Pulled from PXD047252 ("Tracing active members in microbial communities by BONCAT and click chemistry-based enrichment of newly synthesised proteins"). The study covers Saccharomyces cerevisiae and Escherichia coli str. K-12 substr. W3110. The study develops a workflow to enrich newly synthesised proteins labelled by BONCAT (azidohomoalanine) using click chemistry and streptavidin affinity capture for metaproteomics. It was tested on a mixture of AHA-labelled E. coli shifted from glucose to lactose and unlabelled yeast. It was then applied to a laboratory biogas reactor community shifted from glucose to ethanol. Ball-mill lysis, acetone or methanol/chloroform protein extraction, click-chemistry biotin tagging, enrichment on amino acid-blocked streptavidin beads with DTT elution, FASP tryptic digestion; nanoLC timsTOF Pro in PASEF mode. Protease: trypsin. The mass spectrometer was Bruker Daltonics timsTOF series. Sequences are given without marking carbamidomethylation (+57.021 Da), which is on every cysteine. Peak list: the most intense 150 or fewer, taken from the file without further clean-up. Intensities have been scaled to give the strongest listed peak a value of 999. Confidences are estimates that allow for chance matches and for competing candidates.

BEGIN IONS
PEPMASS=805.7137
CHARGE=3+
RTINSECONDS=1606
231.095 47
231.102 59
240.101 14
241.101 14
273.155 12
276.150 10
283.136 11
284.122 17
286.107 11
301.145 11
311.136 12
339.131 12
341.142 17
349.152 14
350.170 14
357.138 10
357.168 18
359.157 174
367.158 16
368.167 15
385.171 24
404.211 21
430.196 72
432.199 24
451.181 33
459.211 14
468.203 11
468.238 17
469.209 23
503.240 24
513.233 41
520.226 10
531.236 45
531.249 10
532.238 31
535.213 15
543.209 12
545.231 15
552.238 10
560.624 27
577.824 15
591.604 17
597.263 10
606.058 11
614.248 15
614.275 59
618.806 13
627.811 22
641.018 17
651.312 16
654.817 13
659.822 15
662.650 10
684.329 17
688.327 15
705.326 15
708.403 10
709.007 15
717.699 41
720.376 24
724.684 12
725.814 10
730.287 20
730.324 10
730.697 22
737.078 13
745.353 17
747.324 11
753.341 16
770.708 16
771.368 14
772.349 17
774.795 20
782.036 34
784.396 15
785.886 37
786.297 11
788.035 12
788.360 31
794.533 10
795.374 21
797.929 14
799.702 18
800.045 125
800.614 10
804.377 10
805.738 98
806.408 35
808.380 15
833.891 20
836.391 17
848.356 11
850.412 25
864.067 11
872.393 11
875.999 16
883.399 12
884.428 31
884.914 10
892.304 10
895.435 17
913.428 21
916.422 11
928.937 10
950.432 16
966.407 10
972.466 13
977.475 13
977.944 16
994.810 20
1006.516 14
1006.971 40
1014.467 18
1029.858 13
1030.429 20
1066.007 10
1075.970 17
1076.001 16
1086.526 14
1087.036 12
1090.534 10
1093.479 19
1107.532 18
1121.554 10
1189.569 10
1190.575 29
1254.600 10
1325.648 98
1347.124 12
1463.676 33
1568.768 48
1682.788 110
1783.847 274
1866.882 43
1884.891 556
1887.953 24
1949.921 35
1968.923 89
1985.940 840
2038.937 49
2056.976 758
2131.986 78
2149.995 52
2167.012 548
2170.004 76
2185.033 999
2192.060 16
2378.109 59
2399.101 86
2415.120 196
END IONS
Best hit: TEQATTTDELAFTRPYGEQEK (99%)
Matched intensity: 70% | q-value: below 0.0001
Peak annotations:
231.095  b2
276.150  y2
341.142  b3-H2O
359.157  b3
368.167  y6-H2O++
404.211  y3
430.196  b4
459.211  internal TDEL
513.233  b5-H2O
531.236  b5
532.238  b5 isotope
614.275  b6-H2O
618.806  y10-H2O++
627.811  y10++
654.817  y11-NH3++
753.341  y6
784.396  y13++
799.702  precursor-H2O+++
800.045  precursor-NH3+++
848.356  b8
913.428  b16++
1090.534  y9-NH3
1107.532  y9
1254.600  y10
1325.648  y11
1682.788  y14
1783.847  y15
1866.882  y16-H2O
1884.891  y16
1968.923  y17-NH3
1985.940  y17
2038.937  y18-H2O
2056.976  y18
2167.012  y19-H2O
2185.033  y19
2415.120  precursor